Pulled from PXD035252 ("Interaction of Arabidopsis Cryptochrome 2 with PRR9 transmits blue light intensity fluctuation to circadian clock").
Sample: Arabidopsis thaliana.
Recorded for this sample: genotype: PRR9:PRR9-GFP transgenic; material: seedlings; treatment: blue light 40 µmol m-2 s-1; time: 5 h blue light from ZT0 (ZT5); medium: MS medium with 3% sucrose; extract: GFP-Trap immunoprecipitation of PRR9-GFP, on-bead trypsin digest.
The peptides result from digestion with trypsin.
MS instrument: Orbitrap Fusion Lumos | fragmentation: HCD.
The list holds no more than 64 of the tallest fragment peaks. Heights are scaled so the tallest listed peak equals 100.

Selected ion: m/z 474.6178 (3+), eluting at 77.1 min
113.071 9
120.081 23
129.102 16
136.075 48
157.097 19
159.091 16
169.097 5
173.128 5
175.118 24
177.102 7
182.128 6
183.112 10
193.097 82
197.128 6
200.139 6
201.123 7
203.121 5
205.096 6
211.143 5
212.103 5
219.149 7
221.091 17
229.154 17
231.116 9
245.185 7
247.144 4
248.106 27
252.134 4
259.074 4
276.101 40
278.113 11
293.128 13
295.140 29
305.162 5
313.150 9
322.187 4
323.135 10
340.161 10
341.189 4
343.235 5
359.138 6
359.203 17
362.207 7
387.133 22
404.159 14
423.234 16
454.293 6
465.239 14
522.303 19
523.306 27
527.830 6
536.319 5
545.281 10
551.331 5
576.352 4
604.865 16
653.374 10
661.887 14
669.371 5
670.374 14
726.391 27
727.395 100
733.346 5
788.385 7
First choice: VNGPFGVIRPPLR
Match probability: 90%
Modifications: none | Theoretical neutral mass: 1420.8303 Da | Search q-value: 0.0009 | Protein match: 12S seed storage protein CRB (CRB, P15456) | Residues: 244-256 | Species: Arabidopsis thaliana | Observed mass: 1420.832 Da | Residues the ladder does not order: G6-L12
Matched peaks: 120.081 imm F | 175.118 y1 | 454.293 y8²⁺ | 527.830 y9²⁺ | 576.352 y10²⁺ | 604.865 y11²⁺ | 653.374 y12-NH3²⁺ | 661.887 y12²⁺
Looks chimeric with: GYGFVTFR/2 at m/z 473.74, with 221.091 b2 | 278.113 b3 | 322.187 y2 | 423.234 y3 | 522.303 y4 | 669.371 y5 | 726.391 y6